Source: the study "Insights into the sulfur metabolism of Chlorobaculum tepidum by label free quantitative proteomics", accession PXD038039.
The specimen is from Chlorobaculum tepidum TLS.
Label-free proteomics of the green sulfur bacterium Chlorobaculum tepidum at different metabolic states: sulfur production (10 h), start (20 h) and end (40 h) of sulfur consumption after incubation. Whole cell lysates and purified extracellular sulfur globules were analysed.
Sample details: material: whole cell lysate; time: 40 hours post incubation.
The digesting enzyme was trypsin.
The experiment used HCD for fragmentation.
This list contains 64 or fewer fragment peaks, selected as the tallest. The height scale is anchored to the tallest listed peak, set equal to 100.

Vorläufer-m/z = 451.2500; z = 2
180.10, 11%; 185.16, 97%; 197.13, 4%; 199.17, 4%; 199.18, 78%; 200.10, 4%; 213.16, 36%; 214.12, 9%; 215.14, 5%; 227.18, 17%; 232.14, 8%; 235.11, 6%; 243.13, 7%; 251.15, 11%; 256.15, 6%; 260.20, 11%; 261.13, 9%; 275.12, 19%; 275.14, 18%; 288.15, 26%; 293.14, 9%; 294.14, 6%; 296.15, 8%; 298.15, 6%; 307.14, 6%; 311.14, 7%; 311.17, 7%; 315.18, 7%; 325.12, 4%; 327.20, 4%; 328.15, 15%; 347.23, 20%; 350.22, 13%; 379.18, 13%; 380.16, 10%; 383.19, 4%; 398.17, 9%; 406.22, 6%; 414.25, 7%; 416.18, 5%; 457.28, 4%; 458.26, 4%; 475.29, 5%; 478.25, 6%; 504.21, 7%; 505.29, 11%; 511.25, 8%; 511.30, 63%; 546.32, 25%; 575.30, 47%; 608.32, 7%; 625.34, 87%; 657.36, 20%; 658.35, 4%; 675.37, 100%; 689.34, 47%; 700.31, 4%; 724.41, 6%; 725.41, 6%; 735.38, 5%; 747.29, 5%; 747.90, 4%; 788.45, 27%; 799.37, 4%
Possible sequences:
  LVNPVM(ox)GR, probability 99%
PTMs: oxidation on M6 | Molecular formula: C38H68N12O11S | Share of listed intensity explained: 44% | Bond coverage: 5 of 7 | Species: Chlorobaculum tepidum | Measured neutral mass: 900.485 Da
Peak annotations: y2 (232.14), y3 (379.18), y4 (478.25), y5 (575.30), y5++ (288.15), y6 (689.34), b2 (213.16), b3 (327.20), y3-CH4SO (315.18), y4-CH4SO (414.25), y5-CH4SO (511.30), y5-CH4SO++ (256.15), y6-CH4SO (625.34), y7-CH4SO (724.41), a2 (185.16), int. VNP (311.17)
Probably co-isolated: IIEAQSLK [z=2] - b2 (227.18), y2 (260.20), y3 (347.23), y4 (475.29), y5 (546.32), y6 (675.37), y7 (788.45)